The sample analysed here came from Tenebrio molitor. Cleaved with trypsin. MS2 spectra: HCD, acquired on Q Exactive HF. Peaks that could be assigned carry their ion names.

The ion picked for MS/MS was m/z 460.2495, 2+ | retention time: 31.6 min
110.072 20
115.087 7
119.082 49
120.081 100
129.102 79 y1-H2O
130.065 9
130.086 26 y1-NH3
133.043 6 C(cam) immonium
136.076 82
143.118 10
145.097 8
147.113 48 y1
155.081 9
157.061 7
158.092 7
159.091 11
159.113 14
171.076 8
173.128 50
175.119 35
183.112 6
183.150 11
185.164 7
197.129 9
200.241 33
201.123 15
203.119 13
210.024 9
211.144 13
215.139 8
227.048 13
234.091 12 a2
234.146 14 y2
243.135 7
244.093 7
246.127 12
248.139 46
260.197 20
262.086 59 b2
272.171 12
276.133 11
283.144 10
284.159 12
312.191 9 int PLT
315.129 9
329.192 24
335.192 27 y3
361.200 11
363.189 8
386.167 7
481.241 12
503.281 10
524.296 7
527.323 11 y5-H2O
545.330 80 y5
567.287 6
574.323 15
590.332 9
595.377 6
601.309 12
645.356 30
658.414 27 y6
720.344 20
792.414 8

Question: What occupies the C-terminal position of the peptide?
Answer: The residue is lysine (K).

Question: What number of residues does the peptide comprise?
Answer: Peptide length = 8 residues.

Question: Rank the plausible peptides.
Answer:
- TC[+57.0215]IPLTSK (confidence 0.98)

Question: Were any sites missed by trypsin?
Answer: None were missed.

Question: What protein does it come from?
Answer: Basement membrane-specific heparan sulfate proteoglycan core protein (GEV33_012193, A0A8J6HA11), residues 59 to 66.